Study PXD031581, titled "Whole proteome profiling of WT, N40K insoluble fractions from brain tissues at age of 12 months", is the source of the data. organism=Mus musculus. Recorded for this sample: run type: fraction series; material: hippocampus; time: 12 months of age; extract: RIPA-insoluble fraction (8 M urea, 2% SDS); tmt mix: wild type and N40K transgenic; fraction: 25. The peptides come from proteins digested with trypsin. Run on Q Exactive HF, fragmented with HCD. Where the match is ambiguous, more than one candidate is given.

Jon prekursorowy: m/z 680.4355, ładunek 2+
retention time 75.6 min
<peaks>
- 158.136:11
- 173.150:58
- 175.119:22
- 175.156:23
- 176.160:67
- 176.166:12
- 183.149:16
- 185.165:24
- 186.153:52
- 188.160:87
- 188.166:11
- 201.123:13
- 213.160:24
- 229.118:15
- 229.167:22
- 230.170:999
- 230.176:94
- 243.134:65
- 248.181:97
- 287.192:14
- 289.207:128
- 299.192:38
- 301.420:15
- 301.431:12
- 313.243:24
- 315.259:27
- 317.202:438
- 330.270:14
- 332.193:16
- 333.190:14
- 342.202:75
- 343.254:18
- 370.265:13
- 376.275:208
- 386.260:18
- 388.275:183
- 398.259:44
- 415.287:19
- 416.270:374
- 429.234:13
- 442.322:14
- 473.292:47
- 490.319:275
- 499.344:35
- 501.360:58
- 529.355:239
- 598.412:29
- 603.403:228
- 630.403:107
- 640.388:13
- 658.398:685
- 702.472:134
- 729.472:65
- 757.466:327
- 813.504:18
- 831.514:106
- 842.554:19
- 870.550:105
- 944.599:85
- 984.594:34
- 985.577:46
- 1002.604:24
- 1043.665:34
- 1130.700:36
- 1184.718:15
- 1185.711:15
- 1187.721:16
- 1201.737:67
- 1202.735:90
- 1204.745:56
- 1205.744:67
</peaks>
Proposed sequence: (+229.16)-SVLEVINK(+229.16)
Reliability: almost certain
Lower-ranked matches: -
Modifications: a TMT 6/10/11-plex tag on the N-terminus and a TMT 6/10/11-plex tag on K8
Theoretical neutral mass: 1358.8539 Da
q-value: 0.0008
Source protein: Inactive phospholipase C-like protein 1 (Plcl1, Q3USB7)
Taxon: Mus musculus
Order not fixed by the main ion series: none
Labelled peaks:
m/z 185.165: internal VL-CO
m/z 201.123: internal EV-CO
m/z 213.160: internal VL
m/z 229.118: internal EV
m/z 230.170: cleaved tag
m/z 243.134: internal LE
m/z 289.207: a1
m/z 317.202: b1
m/z 342.202: internal VLE
m/z 376.275: y1
m/z 388.275: a2
m/z 398.259: b2-H2O
m/z 416.270: b2
m/z 473.292: y2-NH3
m/z 490.319: y2
m/z 501.360: a3
m/z 529.355: b3
m/z 603.403: y3
m/z 630.403: a4
m/z 640.388: b4-H2O
m/z 658.398: b4
m/z 702.472: y4
m/z 729.472: a5
m/z 757.466: b5
m/z 813.504: y5-H2O
m/z 831.514: y5
m/z 842.554: a6
m/z 870.550: b6
m/z 944.599: y6
m/z 984.594: b7
m/z 1043.665: y7